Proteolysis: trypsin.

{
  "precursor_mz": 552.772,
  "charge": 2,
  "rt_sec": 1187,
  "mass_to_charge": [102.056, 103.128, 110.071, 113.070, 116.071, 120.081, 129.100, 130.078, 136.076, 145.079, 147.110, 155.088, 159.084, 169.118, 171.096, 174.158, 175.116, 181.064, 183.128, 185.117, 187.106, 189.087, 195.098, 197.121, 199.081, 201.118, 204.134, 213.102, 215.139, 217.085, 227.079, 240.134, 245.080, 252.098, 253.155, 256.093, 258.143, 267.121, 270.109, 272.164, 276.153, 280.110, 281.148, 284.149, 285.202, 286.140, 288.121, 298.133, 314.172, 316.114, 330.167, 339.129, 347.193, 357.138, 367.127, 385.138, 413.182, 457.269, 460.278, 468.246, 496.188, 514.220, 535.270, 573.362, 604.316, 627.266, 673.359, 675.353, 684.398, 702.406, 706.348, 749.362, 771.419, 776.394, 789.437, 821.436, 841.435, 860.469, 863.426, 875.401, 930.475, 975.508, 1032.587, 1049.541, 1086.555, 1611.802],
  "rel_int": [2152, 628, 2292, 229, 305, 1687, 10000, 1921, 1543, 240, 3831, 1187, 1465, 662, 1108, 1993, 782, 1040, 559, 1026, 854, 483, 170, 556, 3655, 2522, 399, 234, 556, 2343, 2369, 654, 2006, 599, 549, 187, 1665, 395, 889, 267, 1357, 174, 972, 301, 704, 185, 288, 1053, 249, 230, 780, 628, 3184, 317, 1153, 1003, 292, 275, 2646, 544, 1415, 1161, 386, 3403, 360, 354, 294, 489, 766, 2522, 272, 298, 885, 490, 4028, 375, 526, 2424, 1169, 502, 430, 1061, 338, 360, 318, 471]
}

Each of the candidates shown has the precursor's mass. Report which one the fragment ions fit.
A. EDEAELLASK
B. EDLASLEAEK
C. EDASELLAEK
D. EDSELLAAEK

C fits best. b and y ions matched: 4 for A, 6 for B, 11 for C and 6 for D.

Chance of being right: 99%
Assignments: {"147.110": "y1", "276.153": "y2", "347.193": "y3", "460.278": "y4", "573.362": "y5", "702.406": "y6", "789.437": "y7", "860.469": "y8", "975.508": "y9", "245.080": "b2", "316.114": "b3", "258.143": "y2-H2O", "330.167": "y3-NH3", "684.398": "y6-H2O", "771.419": "y7-H2O", "385.138": "b4-H2O", "627.266": "b6-H2O", "102.056": "a1", "217.085": "a2", "288.121": "a3", "314.172": "internal-LAE"}